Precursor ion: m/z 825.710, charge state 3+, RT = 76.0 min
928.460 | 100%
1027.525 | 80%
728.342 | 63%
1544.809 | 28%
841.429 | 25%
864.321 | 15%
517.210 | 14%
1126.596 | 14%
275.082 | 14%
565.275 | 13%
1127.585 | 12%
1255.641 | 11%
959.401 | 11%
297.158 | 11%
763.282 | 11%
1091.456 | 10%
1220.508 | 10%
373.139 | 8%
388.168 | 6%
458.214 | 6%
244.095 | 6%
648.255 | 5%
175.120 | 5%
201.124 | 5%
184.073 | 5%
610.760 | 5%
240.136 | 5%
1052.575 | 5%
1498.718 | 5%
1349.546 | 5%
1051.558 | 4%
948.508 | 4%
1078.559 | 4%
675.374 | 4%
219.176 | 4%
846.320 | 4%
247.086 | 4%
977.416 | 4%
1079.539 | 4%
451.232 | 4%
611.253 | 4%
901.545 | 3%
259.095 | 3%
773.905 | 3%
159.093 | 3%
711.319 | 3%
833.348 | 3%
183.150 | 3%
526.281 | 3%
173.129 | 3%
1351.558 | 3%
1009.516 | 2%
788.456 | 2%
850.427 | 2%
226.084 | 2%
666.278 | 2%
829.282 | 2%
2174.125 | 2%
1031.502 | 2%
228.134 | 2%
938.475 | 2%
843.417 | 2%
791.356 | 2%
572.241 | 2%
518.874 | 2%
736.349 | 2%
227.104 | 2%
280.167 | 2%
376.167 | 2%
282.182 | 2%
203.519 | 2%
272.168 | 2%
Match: (cam)-GC(cam)IEMDTLNEEVVSLYNFER
Match probability: 85%
Runners-up: other (confidence 15%)
Modifications: carbamidomethylation on the N-terminus and carbamidomethylation on C2
Formula: C105H163N27O38S2
Cleavages seen: 17 of 19
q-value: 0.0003
Protein: Laminin subunit alpha-5 (LAMA5, O15230)
Position in protein: 2898-2917
Peak identities:
y1: 175.120
y3: 451.232
y4: 565.275
y5: 728.342
y6: 841.429
y7: 928.460
y8: 1027.525
y9: 1126.596
y10: 1255.641
y12: 1498.718
b2: 275.082
b3: 388.168
b4: 517.210
b5: 648.255
b6: 763.282
b7: 864.321
b8: 977.416
b9: 1091.456
b10: 1220.508
b11: 1349.546
y5-NH3: 711.319
y8-H2O: 1009.516
b7-H2O: 846.320
b8-H2O: 959.401
a2: 247.086
int. SL-CO: 173.129
int. SL: 201.124
int. NE-H2O: 226.084
int. LN: 228.134
int. NE: 244.095
int. EE: 259.095
int. NEE: 373.139

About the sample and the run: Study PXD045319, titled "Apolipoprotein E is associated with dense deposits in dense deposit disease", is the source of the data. Source species: Homo sapiens. Digestion: trypsin.